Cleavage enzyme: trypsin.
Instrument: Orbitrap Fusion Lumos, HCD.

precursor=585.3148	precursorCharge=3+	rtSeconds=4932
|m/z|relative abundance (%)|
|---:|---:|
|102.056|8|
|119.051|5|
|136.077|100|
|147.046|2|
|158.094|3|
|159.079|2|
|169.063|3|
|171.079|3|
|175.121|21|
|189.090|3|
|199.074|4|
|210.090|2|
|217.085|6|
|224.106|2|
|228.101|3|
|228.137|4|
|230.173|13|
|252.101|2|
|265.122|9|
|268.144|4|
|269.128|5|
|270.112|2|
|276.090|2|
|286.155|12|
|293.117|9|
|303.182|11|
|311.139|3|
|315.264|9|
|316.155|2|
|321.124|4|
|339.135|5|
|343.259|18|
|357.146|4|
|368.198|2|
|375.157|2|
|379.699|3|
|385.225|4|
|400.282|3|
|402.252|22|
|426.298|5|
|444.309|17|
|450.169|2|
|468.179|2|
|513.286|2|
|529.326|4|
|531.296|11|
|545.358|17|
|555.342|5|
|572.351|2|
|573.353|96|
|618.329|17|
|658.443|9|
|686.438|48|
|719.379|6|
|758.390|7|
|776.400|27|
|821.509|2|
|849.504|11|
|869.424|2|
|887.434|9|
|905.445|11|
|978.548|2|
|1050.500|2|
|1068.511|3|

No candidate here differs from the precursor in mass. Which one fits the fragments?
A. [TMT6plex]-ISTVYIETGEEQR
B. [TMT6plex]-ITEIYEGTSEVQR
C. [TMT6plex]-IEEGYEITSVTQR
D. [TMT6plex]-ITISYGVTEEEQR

Option B, [TMT6plex]-ITEIYEGTSEVQR. In terms of matched b and y ions, the counts are 3 for A, 15 for B, 3 for C and 4 for D.

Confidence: 99%
Matched peaks: 175.121: y1; 303.182: y2; 402.252: y3; 531.296: y4; 618.329: y5; 719.379: y6; 776.400: y7; 905.445: y8; 1068.511: y9; 343.259: b1; 444.309: b2; 573.353: b3; 686.438: b4; 849.504: b5; 978.548: b6; 158.094: y1-NH3; 286.155: y2-NH3; 385.225: y3-NH3; 513.286: y4-H2O; 758.390: y7-H2O; 379.699: y7-H2O++; 887.434: y8-H2O; 1050.500: y9-H2O; 426.298: b2-H2O; 555.342: b3-H2O; 315.264: a1; 545.358: a3; 658.443: a4; 821.509: a5; 159.079: int. GT; 171.079: int. TS-H2O; 189.090: int. TS; 199.074: int. SE-H2O; 217.085: int. SE; 228.137: int. VQ; 265.122: int. YE-CO; 293.117: int. YE; 316.155: int. SEV; 375.157: int. EGTS; 102.056: imm(E); 136.077: imm(Y); 230.173: cleaved tag